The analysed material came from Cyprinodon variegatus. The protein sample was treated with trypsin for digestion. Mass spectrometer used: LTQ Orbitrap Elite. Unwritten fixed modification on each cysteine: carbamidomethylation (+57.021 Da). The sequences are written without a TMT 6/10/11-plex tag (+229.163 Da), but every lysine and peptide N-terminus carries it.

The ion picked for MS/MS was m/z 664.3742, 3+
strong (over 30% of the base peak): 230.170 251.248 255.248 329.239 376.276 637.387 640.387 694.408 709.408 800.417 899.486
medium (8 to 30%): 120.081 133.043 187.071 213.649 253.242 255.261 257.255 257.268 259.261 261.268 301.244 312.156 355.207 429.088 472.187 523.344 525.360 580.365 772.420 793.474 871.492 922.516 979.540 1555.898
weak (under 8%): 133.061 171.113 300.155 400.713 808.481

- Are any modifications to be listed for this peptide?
  Nope.

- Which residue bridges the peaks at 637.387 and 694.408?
  It works out to 57.021, which fits glycine (G) (residue mass 57.021).

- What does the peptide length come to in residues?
  Residue count: 15.

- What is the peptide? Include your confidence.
  1. VPVDCVLGEVGGGFK, probability 99%

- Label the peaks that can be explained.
  376.276 y1
523.344 y2
580.365 y3
637.387 y4
694.408 y5
793.474 y6
922.516 y7
979.540 y8
329.239 b1
525.360 b3
640.387 b4
800.417 b5
899.486 b6
301.244 a1
772.420 a5
871.492 a6
171.113 LG internal
187.071 GE internal
300.155 LGE internal
312.156 PVD internal
472.187 PVDC internal
120.081 imm F
133.043 imm C(cam)
230.170 cleaved tag

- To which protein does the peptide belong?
  Very long-chain specific acyl-CoA dehydrogenase, mitochondrial (A0A3Q2CGW1), residues 321 to 335 (not unique: other genes encoding it, 1).